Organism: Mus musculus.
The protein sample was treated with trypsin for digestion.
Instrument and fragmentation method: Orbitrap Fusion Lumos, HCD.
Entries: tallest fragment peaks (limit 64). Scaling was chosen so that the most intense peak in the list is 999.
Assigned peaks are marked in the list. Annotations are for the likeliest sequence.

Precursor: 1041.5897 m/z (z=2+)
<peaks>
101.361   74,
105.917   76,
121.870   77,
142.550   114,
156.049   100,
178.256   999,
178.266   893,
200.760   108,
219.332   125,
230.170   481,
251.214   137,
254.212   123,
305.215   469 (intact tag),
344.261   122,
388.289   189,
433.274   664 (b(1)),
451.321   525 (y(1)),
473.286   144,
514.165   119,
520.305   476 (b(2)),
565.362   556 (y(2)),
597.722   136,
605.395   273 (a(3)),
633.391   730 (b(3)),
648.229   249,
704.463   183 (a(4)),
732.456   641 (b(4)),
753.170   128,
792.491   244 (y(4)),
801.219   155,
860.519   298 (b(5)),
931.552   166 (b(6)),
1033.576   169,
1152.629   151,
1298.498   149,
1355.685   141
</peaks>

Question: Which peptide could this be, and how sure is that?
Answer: [+304.2071]-QSLVQATEENLNK[+304.2071] (near certain)